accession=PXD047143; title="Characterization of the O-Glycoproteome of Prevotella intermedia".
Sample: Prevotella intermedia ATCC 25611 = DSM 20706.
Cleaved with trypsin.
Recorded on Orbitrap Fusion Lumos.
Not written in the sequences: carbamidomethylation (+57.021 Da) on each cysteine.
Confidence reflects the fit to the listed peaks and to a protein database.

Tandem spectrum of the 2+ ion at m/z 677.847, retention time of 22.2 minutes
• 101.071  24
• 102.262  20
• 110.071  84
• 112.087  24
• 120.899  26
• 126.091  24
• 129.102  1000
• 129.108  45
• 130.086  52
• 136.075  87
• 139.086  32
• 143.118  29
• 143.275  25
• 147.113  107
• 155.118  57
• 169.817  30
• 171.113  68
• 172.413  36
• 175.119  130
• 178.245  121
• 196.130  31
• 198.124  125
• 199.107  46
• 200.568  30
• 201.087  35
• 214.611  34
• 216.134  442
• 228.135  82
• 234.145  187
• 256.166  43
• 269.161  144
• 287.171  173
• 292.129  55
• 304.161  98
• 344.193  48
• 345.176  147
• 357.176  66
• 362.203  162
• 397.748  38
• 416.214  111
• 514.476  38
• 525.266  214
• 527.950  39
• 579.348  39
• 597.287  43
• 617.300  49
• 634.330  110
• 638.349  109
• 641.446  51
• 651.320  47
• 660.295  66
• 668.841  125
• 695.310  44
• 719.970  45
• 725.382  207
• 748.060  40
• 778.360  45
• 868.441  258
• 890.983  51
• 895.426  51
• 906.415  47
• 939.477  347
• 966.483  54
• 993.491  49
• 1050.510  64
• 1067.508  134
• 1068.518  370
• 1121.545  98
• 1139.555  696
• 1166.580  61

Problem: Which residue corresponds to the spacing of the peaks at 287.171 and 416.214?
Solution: A residue mass of 129.043, that of glutamate (E), matches the observed gap of 129.043.

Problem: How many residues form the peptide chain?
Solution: 12 residues in total.

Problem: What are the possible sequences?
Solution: SKAEAE(+14.02)SLYQSK, 90%

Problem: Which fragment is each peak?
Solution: {"101.071": "imm. Q", "129.102": "y_1-H2O", "130.086": "y_1-NH3", "136.075": "imm. Y", "147.113": "y_1", "198.124": "b_2-H2O", "199.107": "b_2-NH3", "201.087": "internal AE", "216.134": "b_2", "234.145": "y_2", "269.161": "b_3-H2O", "287.171": "b_3", "292.129": "internal YQ", "344.193": "y_3-H2O", "345.176": "y_3-NH3", "362.203": "y_3", "416.214": "b_4", "525.266": "y_4", "634.330": "y_11²⁺", "638.349": "y_5", "668.841": "precursor-H2O²⁺", "725.382": "y_6", "868.441": "y_7", "939.477": "y_8", "993.491": "b_9", "1050.510": "y_9-H2O", "1068.518": "y_9", "1121.545": "b_10", "1139.555": "y_10"}